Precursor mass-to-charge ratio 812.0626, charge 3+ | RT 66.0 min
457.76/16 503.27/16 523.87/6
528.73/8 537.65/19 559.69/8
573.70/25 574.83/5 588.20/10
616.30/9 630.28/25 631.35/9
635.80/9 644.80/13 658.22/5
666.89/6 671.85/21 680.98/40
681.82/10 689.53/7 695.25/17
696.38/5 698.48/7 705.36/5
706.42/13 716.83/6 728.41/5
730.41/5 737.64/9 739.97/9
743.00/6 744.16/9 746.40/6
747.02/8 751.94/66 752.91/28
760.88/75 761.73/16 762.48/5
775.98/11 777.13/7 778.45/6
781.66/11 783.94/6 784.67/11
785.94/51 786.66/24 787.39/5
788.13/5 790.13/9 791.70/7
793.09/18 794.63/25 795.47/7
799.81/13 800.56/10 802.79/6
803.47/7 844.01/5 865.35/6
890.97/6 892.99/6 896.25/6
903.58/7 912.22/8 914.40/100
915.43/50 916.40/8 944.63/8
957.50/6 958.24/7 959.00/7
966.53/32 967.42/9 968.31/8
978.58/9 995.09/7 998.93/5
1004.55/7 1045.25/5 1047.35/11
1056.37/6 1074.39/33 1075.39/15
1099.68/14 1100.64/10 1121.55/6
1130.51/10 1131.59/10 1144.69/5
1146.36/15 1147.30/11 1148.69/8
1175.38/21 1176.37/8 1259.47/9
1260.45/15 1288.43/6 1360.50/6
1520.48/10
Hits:
  M[Oxidation]WNEHLGYVLTC[Carbamidomethyl]PSNLGTGLR, probability 0.95
PTMs: oxidation on M1 and carbamidomethylation on C12 | Chemical formula: C106H164N30O32S2 | Cleavages seen: 10 of 20 | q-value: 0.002 | Specificity: one end was not made by the enzyme | Residues whose order the peaks leave open: M1-G7, P13-S14, G17-L20
Peak labels: 457.76 y9(2+), 503.27 y5, 537.65 y10(2+), 573.70 b9(2+), 588.20 y11(2+), 616.30 y6, 630.28 b10(2+), 635.80 y12-18(2+), 644.80 y12(2+), 671.85 b11-18(2+), 680.98 b11(2+), 730.41 y7, 751.94 b12-18(2+), 760.88 b12(2+), 775.98 y14(2+), 914.40 y9, 915.43 y9 13C, 966.53 b16(2+), 1047.35 b8, 1056.37 y10-18, 1074.39 y10, 1075.39 y10 13C, 1130.51 b20(2+), 1146.36 b9, 1147.30 b9 13C, 1175.38 y11, 1176.37 y11 13C, 1259.47 b10, 1360.50 b11, 1520.48 b12

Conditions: Protein digestion was performed with trypsin. The spectra were recorded with CID fragmentation. Fragment m/z values are accurate only to about 0.5.